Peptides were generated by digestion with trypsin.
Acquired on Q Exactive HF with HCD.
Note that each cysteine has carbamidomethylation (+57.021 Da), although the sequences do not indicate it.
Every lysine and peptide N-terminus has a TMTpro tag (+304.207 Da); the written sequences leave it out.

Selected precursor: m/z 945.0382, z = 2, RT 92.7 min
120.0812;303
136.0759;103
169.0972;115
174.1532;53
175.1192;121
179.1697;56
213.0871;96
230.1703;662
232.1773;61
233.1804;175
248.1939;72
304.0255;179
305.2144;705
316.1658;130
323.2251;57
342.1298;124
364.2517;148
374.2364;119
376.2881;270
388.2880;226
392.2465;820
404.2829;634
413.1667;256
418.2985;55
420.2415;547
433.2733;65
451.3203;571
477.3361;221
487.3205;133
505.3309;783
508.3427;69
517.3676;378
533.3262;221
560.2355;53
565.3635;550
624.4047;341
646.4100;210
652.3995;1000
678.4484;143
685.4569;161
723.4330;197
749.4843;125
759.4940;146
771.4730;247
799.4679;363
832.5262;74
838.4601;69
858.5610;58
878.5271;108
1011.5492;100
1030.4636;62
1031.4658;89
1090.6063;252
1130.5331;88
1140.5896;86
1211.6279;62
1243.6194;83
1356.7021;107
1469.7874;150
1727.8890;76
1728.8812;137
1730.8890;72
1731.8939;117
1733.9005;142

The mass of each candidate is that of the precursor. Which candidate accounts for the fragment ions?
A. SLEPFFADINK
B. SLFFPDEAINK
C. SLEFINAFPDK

Candidate B, SLFFPDEAINK. Ion types: b and y; matched: 6 for A, 13 for B and 3 for C.

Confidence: 0.99
Ions assigned:
  120.0812 F immonium
  213.0871 internal PD
  305.2144 whole tag
  342.1298 internal PDE
  364.2517 a1
  392.2465 b1
  413.1667 internal PDEA
  451.3203 y1
  477.3361 a2
  487.3205 b2-H2O
  505.3309 b2
  565.3635 y2
  624.4047 a3
  652.3995 b3
  678.4484 y3
  749.4843 y4
  771.4730 a4
  799.4679 b4
  878.5271 y5
  1011.5492 b6
  1090.6063 y7
  1140.5896 b7
  1211.6279 b8
Probably co-isolated: DIILVSYCTLGSSR (2+, m/z 944.51): y1 175.1192, b2 533.3262, b3 646.4100, b4 759.4940, b5 858.5610, y9 1030.4636